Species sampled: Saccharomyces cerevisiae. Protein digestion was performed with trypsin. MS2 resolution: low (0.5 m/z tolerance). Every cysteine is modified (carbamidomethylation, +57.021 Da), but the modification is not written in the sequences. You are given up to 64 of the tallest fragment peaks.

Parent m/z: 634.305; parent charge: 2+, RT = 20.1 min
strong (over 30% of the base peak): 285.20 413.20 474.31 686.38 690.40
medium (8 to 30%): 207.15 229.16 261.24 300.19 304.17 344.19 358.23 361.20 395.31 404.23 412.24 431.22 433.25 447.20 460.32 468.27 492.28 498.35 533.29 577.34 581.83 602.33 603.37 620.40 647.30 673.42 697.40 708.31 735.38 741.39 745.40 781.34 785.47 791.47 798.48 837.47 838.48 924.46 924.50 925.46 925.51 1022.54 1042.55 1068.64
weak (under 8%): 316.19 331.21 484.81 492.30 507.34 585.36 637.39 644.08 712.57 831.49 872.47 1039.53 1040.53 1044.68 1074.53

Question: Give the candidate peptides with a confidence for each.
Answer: DLDSFSIDDLK - almost certain

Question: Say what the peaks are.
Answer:
mz,ion
229.16,b2
316.19,a3
344.19,b3
358.23,y3-17
413.20,b4-18
431.22,b4
585.36,y5-18
603.37,y5
637.39,a6
647.30,b6-18
690.40,y6
837.47,y7
924.46,y8
1022.54,y9-17
1039.53,y9

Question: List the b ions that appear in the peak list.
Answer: b2, b3 and b4.

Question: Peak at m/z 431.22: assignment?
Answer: m/z 431.22 corresponds to b4, i.e. the first 4 residues (DLDS), charge 1+.

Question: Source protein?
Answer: Uncharacterized protein YEL043W (YEL043W, P32618), residues 212 to 222.